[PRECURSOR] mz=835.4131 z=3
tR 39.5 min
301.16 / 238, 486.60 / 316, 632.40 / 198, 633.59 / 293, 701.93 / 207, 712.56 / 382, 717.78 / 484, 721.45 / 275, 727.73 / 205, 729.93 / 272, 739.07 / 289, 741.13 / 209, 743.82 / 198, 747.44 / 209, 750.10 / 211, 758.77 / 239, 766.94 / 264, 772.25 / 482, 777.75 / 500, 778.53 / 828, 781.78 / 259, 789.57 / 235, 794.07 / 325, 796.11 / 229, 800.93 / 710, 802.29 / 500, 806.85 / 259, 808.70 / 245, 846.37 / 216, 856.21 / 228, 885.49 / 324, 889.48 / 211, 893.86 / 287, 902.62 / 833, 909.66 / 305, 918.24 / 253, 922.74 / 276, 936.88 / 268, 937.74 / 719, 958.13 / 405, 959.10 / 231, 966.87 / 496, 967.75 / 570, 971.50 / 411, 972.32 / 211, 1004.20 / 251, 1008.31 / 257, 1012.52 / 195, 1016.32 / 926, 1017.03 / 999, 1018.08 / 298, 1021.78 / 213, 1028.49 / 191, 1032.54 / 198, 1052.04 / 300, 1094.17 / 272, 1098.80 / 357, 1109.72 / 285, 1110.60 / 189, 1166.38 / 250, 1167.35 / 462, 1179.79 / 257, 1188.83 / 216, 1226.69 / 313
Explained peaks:
ion	m/z
y5+	632.40
y18+++	701.93
y6+	747.44
y13++	777.75
y14++	846.37
y15++	902.62
b17++	936.88
y16++	966.87
y8+	971.50
y8+ 13C	972.32
y17++	1016.32
y18++	1052.04
y19++	1109.72
b21++	1179.79
Peptide call: TANDAVELHIKNVQHSDQGHYK (confidence 99%)
Mods: none | Molecular formula: C107H166N34O36 | Theoretical neutral mass: 2503.2204 Da | Error: -1.2 ppm | Share of listed intensity explained: 24% | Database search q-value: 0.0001 | Taxon: Bos taurus | Observed mass: 2503.217 Da | Residues the ladder does not order: T1-N3, I10-Q14, H15-S16, Q18-Y21

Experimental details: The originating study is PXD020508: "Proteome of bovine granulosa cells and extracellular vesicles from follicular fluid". The sample was taken from Bos taurus. Experimental condition: material: follicular fluid extracellular vesicles; setting: small antral follicles 3-6 mm; extract: SDS-PAGE 10 bands, in-gel trypsin digest. Enzyme: trypsin. The measurements were made on LTQ Orbitrap Velos. Fragment masses are of low resolution, good to about 0.5 m/z.